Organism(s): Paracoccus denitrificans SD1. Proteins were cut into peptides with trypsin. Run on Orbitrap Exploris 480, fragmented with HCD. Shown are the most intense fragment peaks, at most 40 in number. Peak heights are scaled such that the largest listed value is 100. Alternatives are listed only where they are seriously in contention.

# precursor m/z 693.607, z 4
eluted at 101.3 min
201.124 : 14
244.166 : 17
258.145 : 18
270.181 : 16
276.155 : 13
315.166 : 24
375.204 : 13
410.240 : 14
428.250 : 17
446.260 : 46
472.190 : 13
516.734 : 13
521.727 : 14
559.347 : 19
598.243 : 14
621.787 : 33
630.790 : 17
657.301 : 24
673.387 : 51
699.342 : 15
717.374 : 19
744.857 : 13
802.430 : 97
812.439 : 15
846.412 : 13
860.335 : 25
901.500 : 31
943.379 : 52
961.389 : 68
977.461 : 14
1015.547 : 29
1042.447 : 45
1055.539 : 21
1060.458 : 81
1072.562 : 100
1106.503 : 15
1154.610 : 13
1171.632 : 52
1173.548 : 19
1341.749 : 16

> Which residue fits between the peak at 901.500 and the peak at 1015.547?
The match is asparagine (N): gap 114.047, residue mass 114.043.

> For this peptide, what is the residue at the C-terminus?
K (lysine).

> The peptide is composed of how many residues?
Length: 26 residues.

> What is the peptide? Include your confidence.
TETHEFDTVISAVGIVGNVENLGLEK, 99%

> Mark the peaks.
276.155 is y2; 446.260 is y4; 559.347 is y5; 673.387 is y6; 802.430 is y7; 901.500 is y8; 1015.547 is y9; 1072.562 is y10; 1171.632 is y11; 598.243 is b5; 860.335 is b7; 961.389 is b8; 1060.458 is b9; 1173.548 is b10; 630.790 is b11++; 258.145 is y2-H2O; 428.250 is y4-H2O; 1055.539 is y10-NH3; 1154.610 is y11-NH3; 943.379 is b8-H2O; 472.190 is b8-H2O++; 1042.447 is b9-H2O; 521.727 is b9-H2O++; 621.787 is b11-H2O++; 657.301 is b12-H2O++; 201.124 is internal TV; 270.181 is internal VGI; 315.166 is internal SAVG

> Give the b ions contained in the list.
b5, b7, b8, b9, b10 and b11.

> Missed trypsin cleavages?
None.

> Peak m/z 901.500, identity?
Assignment for m/z 901.500: y8, i.e. the last 8 residues (VENLGLEK), charge 1+.

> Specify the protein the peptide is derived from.
Dihydrolipoyl dehydrogenase (Pden_0611, A1AZM9), residues 256 to 281.